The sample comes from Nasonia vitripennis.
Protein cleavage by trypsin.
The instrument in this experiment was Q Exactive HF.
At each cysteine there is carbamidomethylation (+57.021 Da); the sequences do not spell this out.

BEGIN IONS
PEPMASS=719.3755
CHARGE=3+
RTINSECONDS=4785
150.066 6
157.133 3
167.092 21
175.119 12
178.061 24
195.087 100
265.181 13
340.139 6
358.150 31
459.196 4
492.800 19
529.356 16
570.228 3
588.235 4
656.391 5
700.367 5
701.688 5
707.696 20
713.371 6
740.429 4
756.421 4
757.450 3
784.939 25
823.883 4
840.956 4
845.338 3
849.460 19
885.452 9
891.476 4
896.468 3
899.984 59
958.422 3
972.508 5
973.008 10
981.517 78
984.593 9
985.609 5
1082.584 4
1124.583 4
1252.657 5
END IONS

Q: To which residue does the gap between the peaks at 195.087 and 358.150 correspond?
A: The spacing comes out at 163.063. That corresponds to tyrosine (Y), residue mass 163.063.

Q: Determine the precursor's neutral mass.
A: Using (m/z − 1.00728) × 3, the mass is 2155.105 Da.

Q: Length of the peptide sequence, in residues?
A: The peptide has 19 residues.

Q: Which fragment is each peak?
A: y1 175.119, y4 529.356, y4++ 265.181, y8 984.593, y8++ 492.800, y11++ 656.391, y14++ 784.939, y15++ 849.460, y16++ 899.984, y17++ 981.517, y18+++ 700.367, b2 195.087, b3 358.150, b4 459.196, b5 588.235, b8 845.338, b9 958.422, y9-NH3 1082.584, y16-NH3++ 891.476, y17-H2O++ 972.508, y17-NH3++ 973.008, b3-H2O 340.139, b5-H2O 570.228, a2 167.092, p-H2O+++ 713.371

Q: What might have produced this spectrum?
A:
1) GHYTEGAEIVDQVLDVVRR (0.99)